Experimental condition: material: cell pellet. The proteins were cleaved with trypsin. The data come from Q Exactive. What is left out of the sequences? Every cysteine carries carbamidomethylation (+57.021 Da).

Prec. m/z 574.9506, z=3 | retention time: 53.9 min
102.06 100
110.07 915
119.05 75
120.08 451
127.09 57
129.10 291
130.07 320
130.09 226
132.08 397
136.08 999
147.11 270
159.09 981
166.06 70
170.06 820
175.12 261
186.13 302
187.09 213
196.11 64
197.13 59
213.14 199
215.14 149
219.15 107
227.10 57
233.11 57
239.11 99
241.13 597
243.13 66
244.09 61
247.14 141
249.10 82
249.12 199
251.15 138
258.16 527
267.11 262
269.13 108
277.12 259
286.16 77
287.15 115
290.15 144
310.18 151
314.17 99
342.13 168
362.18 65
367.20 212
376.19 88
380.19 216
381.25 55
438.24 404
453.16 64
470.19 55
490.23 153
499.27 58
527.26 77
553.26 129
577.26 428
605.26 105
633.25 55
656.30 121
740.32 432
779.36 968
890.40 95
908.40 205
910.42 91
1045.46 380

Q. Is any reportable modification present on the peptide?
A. No, none to report.

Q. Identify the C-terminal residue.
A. Residue: arginine (R).

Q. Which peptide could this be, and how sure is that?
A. ELAVQASNGIYSAEDR, 0.99

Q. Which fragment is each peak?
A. [(136.08, "imm Y"), (740.32, "y6"), (577.26, "y5"), (175.12, "y1"), (490.23, "y4"), (215.14, "a2"), (290.15, "y2"), (102.06, "a1"), (314.17, "b3"), (910.42, "y8"), (243.13, "b2")]
Probable co-eluting peptide: WVFEIHEPEDAGYK/3 at m/z 573.94, with y1 147.11, b2 286.16, y2 310.18, y3 367.20, y4 438.24, y5 553.26, y7 779.36, y8 908.40, y9 1045.46